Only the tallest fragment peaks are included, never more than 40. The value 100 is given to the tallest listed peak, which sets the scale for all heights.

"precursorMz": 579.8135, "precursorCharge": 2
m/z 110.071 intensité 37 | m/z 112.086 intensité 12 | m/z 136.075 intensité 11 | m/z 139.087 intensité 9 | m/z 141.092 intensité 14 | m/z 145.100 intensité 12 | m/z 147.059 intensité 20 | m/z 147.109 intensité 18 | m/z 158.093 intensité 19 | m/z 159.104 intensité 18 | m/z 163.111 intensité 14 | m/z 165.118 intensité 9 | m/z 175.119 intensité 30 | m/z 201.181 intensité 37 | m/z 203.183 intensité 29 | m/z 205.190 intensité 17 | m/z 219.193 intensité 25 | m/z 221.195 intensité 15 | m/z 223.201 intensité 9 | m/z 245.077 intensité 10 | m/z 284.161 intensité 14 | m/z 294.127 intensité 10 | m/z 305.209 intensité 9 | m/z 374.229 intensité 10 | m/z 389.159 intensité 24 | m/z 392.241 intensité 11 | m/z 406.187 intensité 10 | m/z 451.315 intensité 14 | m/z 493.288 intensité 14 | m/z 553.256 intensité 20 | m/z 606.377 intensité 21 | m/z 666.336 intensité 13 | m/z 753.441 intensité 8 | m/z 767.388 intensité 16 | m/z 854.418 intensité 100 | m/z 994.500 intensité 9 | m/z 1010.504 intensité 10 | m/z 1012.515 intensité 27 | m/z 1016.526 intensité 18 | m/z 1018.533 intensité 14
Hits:
1) [iTRAQ8plex]-STLFC[Propionamide]GR, 0.75
2) something unlisted, 0.25
Neutral mass: 1157.612 Da
Labelled peaks: 112.09 is immonium R-17, 158.09 is y(1)-17, 175.12 is y(1), 389.16 is y(3)-17, 392.24 is b(1), 406.19 is y(3), 493.29 is b(2), 553.26 is y(4), 606.38 is b(3), 666.34 is y(5), 753.44 is b(4), 767.39 is y(6)

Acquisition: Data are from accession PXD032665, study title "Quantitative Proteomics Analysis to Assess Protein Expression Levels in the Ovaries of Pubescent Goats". The sample derives from Capra hircus. Recorded for this sample: strain: Anhui white goat; material: ovary; itraq mix: prepubertal and pubertal ovaries. The digesting enzyme was trypsin. MS instrument: Q Exactive HF.